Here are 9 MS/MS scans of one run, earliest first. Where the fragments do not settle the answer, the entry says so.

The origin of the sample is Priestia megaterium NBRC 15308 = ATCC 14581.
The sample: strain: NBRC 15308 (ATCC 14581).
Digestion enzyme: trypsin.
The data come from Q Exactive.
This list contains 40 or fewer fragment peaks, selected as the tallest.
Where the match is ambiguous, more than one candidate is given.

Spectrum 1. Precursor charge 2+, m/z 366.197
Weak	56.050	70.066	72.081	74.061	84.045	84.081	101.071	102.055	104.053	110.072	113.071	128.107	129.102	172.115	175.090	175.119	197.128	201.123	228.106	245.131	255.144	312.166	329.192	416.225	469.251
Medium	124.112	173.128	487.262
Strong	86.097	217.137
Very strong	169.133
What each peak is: P immonium = 70.066, L/I immonium = 86.097, M immonium = 104.053, y1 = 175.119, a2 = 217.137, b2 = 245.131, y2-NH3 = 255.144, y3-NH3 = 312.166, y3 = 329.192, y4 = 416.225, y5-H2O = 469.251, y5 = 487.262
Best match: LMASGPR (secure)

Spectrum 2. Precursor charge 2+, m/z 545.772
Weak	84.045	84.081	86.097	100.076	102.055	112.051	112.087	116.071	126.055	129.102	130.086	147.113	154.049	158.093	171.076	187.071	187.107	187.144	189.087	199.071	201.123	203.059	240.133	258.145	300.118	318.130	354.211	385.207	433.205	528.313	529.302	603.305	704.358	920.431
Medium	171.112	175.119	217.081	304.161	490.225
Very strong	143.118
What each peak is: E-H2O immonium = 84.045, L/I immonium = 86.097, E immonium = 102.055, R-NH3 immonium = 112.087, a2 = 143.118, y1-NH3 = 158.093, b2 = 171.112, y1 = 175.119, int(GE) = 187.071, int(VS) = 187.107, int(SE-CO) = 189.087, int(SE-H2O) = 199.071, int(SE) = 217.081, b3-H2O = 240.133, b3 = 258.145, int(SET-H2O) = 300.118, y2 = 304.161, int(SET) = 318.130, y3 = 433.205, y4 = 490.225, y5 = 603.305, y6 = 704.358, y8 = 920.431
Best match: AVSETLGEER (secure)

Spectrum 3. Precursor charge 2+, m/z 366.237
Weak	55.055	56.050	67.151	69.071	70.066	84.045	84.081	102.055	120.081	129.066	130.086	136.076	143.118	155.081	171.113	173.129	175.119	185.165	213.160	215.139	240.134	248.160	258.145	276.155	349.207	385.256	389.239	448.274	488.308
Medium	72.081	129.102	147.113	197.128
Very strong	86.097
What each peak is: V immonium = 72.081, K-NH3 immonium = 84.081, L/I immonium = 86.097, y1-H2O = 129.102, y1-NH3 = 130.086, a2 = 143.118, y1 = 147.113, b2 = 171.113, int(IV-CO) = 185.165, int(IV) = 213.160, y2 = 248.160, y3 = 349.207, y4 = 448.274
Best match: LGIVTTK (secure)

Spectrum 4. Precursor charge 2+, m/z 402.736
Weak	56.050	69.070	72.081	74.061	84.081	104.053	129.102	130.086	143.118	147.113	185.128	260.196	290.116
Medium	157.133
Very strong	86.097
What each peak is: K-NH3 immonium = 84.081, L/I immonium = 86.097, M immonium = 104.053, y1-H2O = 129.102, y1-NH3 = 130.086, y1 = 147.113, a2 = 157.133, b2 = 185.128, y2 = 260.196, int(ASM) = 290.116
Best match: IAASMALK (probable)

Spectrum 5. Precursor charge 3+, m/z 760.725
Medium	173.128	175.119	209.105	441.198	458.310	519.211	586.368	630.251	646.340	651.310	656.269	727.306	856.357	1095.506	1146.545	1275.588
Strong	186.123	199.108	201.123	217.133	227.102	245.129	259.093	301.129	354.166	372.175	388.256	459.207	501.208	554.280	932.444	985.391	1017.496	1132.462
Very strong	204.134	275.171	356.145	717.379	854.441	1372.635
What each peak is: y1 = 175.119, y4 = 458.310, y5 = 586.368, b8 = 932.444, b9 = 1095.506
Best match: EGFVRDVEYIEDNKQGIIR (probable)

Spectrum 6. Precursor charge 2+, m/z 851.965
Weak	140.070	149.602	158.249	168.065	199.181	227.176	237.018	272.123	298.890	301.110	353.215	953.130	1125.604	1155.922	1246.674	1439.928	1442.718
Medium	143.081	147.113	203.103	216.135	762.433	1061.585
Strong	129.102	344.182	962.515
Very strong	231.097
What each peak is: y1-H2O = 129.102, y1 = 147.113, int(LI-CO) = 199.181, a2 = 203.103, int(SK) = 216.135, int(LI) = 227.176, b2 = 231.097, int(AEA) = 272.123, b3 = 344.182, y7 = 762.433, y9 = 962.515, y10 = 1061.585, y12 = 1246.674
Best match: TELINAVAEASELSKK (probable)

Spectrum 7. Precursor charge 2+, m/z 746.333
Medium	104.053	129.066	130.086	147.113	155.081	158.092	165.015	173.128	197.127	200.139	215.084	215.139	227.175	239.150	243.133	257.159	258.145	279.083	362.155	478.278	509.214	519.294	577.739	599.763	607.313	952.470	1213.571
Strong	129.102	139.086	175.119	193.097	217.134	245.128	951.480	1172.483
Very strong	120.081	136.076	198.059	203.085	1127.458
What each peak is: M immonium = 104.053, F immonium = 120.081, y1-NH3 = 158.092, y1 = 175.119, b2-CH4SO = 215.084, y2-NH3 = 257.159, b2 = 279.083, y4 = 478.278, y5 = 607.313, y9 = 951.480, y11 = 1213.571
Best match: M[Oxidation]MFDGSSIEGFVR (uncertain) or MM[Oxidation]FDGSSIEGFVR (outside chance)
The fragments leave the site open.

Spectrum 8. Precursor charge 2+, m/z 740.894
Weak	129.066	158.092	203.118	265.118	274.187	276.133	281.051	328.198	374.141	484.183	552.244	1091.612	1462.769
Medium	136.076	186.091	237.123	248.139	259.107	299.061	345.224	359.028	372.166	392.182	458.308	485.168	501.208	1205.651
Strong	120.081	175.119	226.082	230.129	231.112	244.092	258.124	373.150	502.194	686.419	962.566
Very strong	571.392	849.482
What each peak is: F immonium = 120.081, Y immonium = 136.076, y1-NH3 = 158.092, y1 = 175.119, int(NE-H2O) = 226.082, int(NE) = 244.092, a2 = 248.139, b2-H2O = 258.124, b2-NH3 = 259.107, y2 = 274.187, b2 = 276.133, y3-NH3 = 328.198, y3 = 345.224, b3-H2O = 372.166, b3-NH3 = 373.150, int(IYD) = 392.182, y4 = 458.308, b4-H2O = 501.208, b4-NH3 = 502.194, y5 = 571.392, y6 = 686.419, y7 = 849.482, y8 = 962.566, y9 = 1091.612, y10 = 1205.651
Best match: QFNEIYDLLAVR (secure)

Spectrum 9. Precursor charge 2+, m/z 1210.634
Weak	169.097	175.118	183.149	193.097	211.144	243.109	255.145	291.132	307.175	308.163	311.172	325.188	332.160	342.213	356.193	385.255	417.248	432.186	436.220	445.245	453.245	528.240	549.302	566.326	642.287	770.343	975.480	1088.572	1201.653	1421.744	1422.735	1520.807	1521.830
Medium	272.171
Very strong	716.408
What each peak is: int(PA) = 169.097, y1 = 175.118, int(PI-CO) = 183.149, a2 = 193.097, int(PI) = 211.144, int(NQ) = 243.109, y2-NH3 = 255.145, y2 = 272.171, int(NPI) = 325.188, int(PAY) = 332.160, int(INQ) = 356.193, y3 = 385.255, b4 = 432.186, int(PAYI) = 445.245, int(PINQ) = 453.245, b5-NH3 = 528.240, int(PINQI) = 566.326, b6-NH3 = 642.287, y6 = 716.408, b7-NH3 = 770.343, y9 = 975.480, y10 = 1088.572, y11 = 1201.653, y13 = 1421.744, y14 = 1520.807
Best match: GYNPINQIVGYLLSGDPAYIPR (probable)